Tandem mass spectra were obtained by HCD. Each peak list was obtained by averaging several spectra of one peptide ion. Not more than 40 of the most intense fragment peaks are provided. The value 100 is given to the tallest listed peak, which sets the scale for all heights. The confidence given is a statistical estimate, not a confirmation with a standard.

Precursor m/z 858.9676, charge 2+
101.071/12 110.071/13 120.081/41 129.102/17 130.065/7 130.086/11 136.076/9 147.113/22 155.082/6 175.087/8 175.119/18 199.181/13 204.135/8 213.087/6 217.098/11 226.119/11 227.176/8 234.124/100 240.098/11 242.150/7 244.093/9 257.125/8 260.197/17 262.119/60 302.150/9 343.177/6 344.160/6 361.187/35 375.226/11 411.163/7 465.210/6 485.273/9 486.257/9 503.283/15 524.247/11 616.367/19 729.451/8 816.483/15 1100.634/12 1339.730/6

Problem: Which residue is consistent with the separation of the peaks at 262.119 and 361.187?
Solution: A residue mass of 99.068, that of valine (V), matches the observed gap of 99.068.

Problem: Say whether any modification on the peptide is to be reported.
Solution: No, none to report.

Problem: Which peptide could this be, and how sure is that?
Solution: NFVQQGNLSLLQDIK [99%]

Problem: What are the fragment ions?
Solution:
101.071 immonium Q
120.081 immonium F
129.102 y1-H2O
130.086 y1-NH3
147.113 y1
199.181 internal LL-CO
227.176 internal LL
234.124 a2
242.150 internal LQ
244.093 internal QD
257.125 internal QQ
260.197 y2
262.119 b2
343.177 b3-H2O
344.160 b3-NH3
361.187 b3
375.226 y3
485.273 y4-H2O
486.257 y4-NH3
503.283 y4
616.367 y5
729.451 y6
816.483 y7
1100.634 y10
1339.730 y12-NH3